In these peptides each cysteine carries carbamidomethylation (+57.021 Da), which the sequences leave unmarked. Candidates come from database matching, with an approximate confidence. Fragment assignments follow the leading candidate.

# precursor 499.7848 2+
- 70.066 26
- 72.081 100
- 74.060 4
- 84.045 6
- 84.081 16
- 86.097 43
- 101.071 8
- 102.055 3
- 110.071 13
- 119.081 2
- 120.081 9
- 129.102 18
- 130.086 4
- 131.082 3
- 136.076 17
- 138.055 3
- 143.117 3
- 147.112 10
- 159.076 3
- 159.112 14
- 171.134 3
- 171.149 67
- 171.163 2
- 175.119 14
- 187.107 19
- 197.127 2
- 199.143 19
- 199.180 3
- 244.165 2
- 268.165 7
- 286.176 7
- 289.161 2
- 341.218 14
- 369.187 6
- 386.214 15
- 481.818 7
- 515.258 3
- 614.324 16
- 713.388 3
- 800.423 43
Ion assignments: 70.066 -> imm P, 72.081 -> imm V, 84.045 -> imm E-H2O, 102.055 -> imm E, 159.112 -> internal VS-CO, 171.149 -> a2, 175.119 -> y1, 187.107 -> internal VS, 199.143 -> b2, 268.165 -> b3-H2O, 286.176 -> b3, 289.161 -> y2, 369.187 -> y3-NH3, 386.214 -> y3, 515.258 -> y4, 614.324 -> y5, 713.388 -> y6, 800.423 -> y7
Sequence: VVSVVEPNR
How sure: secure
Theoretical neutral mass: 997.5556 Da; Precursor error: -0.6 ppm; Bond coverage: 7 of 8; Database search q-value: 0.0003; Neutral mass: 997.555 Da

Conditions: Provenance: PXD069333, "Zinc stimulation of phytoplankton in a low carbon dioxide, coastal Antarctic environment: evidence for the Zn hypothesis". The sample: organism: marine phytoplankton community (marine metagenome); material: seawater particulate biomass on GFF filter; setting: coastal Antarctic surface ocean, shipboard incubation; treatment: iron + zinc. Digested with trypsin. Analysis was carried out on Orbitrap Fusion.